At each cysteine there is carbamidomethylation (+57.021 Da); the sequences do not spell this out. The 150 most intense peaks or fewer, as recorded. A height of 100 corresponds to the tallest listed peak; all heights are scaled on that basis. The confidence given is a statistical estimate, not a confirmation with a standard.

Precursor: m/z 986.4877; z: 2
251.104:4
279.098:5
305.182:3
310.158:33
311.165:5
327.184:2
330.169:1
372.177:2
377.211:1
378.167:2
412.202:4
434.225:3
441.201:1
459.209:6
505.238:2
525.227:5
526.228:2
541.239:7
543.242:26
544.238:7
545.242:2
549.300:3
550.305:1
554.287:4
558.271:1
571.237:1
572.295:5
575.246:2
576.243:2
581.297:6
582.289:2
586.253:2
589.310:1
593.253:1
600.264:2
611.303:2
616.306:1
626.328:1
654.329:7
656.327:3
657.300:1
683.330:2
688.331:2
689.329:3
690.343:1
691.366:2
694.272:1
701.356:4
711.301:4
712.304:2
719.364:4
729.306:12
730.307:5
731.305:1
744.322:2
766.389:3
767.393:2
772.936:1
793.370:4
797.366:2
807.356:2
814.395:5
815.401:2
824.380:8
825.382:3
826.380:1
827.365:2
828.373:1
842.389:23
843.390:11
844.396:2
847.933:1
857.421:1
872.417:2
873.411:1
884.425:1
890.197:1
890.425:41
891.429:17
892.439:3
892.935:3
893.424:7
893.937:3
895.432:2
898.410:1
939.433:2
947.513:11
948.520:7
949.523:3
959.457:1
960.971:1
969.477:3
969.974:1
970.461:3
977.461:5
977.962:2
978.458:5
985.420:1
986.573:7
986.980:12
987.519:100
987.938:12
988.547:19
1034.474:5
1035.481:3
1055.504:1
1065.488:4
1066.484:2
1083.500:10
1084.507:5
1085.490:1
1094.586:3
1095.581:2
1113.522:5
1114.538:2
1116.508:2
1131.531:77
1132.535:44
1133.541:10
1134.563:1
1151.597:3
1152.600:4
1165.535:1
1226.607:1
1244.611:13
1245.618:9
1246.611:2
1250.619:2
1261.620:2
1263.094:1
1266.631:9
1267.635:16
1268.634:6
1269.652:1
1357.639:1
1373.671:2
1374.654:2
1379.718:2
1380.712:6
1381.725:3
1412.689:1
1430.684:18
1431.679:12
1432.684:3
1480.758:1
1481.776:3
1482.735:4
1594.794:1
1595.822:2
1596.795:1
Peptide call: DYVNTLN[Deamidated]GFPTTVTATTR (confidence 80%)
Measured neutral mass: 1970.961 Da
Peak labels: 251.104 [a_2], 279.098 [b_2], 377.211 [y_3], 378.167 [b_3], 549.300 [y_5], 550.305 [y_5 iso1], 575.246 [b_5-H2O], 593.253 [b_5], 688.331 [b_6-H2O], 947.513 [y_9], 948.520 [y_9 iso1], 949.523 [y_9 iso2], 1094.586 [y_10], 1095.581 [y_10 iso1], 1151.597 [y_11], 1152.600 [y_11 iso1], 1266.631 [y_12], 1379.718 [y_13], 1480.758 [y_14], 1594.794 [y_15]

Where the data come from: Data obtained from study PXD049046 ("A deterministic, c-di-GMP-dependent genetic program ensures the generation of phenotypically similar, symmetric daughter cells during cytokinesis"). The sample analysed here came from Myxococcus xanthus. The digesting enzyme was trypsin. Acquisition: HCD on Orbitrap Exploris 480.